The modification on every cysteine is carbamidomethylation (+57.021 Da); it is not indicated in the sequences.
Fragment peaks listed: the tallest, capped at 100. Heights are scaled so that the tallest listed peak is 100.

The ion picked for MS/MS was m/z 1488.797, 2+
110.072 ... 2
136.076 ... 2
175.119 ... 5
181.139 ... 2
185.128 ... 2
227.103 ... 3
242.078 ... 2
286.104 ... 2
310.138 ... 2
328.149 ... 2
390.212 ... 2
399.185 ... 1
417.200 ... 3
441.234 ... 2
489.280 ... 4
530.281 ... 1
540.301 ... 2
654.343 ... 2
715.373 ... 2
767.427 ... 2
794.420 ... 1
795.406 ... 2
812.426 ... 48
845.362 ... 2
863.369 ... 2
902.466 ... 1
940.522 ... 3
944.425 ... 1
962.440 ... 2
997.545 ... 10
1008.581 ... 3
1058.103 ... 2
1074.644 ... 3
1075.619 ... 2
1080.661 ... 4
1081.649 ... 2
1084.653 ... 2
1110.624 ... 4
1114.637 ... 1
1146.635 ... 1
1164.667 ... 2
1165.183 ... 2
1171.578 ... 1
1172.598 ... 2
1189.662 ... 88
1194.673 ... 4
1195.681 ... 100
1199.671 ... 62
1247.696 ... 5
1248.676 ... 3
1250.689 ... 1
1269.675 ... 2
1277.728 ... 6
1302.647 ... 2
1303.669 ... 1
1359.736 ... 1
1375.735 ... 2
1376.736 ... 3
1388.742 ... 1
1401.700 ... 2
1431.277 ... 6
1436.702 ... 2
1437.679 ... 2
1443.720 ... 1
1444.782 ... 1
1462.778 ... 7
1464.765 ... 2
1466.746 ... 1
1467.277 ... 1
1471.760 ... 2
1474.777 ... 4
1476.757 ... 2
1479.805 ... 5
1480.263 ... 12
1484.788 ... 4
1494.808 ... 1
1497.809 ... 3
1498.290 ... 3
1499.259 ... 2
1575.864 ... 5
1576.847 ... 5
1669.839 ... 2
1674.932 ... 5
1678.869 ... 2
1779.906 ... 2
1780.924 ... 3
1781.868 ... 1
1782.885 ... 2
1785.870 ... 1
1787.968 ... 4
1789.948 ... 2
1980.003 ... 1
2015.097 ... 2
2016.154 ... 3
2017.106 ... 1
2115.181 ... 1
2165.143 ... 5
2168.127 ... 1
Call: DSGYPETLVNLIVLSQHLGKPPEVTNR
How sure: 0.99
Other candidates: none in contention
Modifications: none | Chemical formula: C132H214N36O42 | Calculated monoisotopic mass: 2975.5716 Da | Cleavages seen: 18 of 26 | Organism: Homo sapiens
Fragment assignments: 110.072 [imm. H]; 136.076 [imm. Y]; 175.119 [y1]; 242.078 [b3-H2O]; 310.138 [internal PET-H2O]; 328.149 [internal PET]; 390.212 [y3]; 441.234 [internal PETL]; 489.280 [y4]; 540.301 [internal PETLV]; 654.343 [internal PETLVN]; 715.373 [y6]; 794.420 [y7-H2O]; 795.406 [y7-NH3]; 812.426 [y7]; 845.362 [b8-H2O]; 863.369 [b8]; 940.522 [y8]; 944.425 [b9-H2O]; 962.440 [b9]; 997.545 [y9]; 1110.624 [y10]; 1164.667 [y21^2]; 1171.578 [b11-H2O]; 1247.696 [y11]; 1277.728 [y23^2]; 1302.647 [b12]; 1375.735 [y12]; 1376.736 [y12 13C]; 1401.700 [b13]; 1431.277 [y26^2]; 1444.782 [y13-H2O]; 1462.778 [y13]; 1479.805 [precursor-H2O^2]; 1480.263 [precursor-NH3^2]; 1497.809 [b14-NH3]; 1575.864 [y14]; 1674.932 [y15]; 2165.143 [b20]

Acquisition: The sample was sourced from Homo sapiens. Conditions of this sample: material: cultured cells; method: SILAC triplex (light, medium, heavy), Q Exactive HCD DDA; mixed cell types: embryonic stem cells, embryonic stem cell-derived MSC, bone marrow-derived MSC; extract: cytosolic protein fraction; fraction: 4. The proteins underwent trypsin digestion. Fragmentation type: HCD.